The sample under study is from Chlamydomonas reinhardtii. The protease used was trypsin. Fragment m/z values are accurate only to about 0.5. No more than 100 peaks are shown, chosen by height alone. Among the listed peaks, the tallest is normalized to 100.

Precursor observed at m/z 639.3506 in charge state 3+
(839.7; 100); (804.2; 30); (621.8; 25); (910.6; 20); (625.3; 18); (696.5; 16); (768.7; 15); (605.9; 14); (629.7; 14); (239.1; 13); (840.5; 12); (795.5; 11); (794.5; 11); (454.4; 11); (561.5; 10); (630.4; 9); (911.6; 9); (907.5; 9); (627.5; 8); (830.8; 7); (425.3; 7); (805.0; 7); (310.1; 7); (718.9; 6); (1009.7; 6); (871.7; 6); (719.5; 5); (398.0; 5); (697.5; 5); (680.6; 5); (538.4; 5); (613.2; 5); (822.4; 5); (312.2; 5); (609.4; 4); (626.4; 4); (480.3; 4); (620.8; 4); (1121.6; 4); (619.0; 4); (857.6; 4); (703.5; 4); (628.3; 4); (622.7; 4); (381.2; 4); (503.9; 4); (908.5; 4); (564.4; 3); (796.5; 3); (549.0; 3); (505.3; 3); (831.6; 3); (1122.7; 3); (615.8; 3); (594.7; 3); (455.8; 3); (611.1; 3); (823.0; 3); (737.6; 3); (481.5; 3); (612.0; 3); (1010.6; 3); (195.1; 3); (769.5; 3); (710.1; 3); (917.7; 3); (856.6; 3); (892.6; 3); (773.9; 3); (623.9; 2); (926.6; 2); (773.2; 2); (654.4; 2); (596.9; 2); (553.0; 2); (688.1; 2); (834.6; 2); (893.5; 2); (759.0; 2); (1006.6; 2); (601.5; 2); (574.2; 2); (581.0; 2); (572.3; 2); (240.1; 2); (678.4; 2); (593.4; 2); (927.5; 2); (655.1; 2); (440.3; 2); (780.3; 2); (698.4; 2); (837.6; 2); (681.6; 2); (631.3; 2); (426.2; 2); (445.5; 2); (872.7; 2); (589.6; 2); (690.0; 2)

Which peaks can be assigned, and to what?
ion	m/z
y2 +HR	312.2
y3 +L	425.3
y4 +L	538.4
y5 +S	625.3
y6 +A	696.5
y7 +V	795.5
y8 +D	910.6
y9 +V	1009.7
y9^2	505.3
y11^2 +NL	619.0
y13^2 +EA	718.9
y14^2 +V	768.7
y15^2 +A	804.2
y16^2 +A	839.7
y17^3 +H	605.9
b2 +TH	239.1
b3 +A	310.1
b4 +A	381.2
b5 +V	480.3
b6 +E	609.4
b8 +AN	794.5
b9 +L	907.5
b9^2	454.4
b10 +V	1006.6
b10^2	503.9
b11 +D	1121.6
b11^2	561.5
y3 isotope	426.2
y5 isotope	626.4
y6 isotope	697.5
y7 isotope	796.5
b9 isotope	908.5
y8 isotope	911.6
y9 isotope	1010.6

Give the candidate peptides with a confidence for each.
THAAVEANLVDVASLLHR - 99%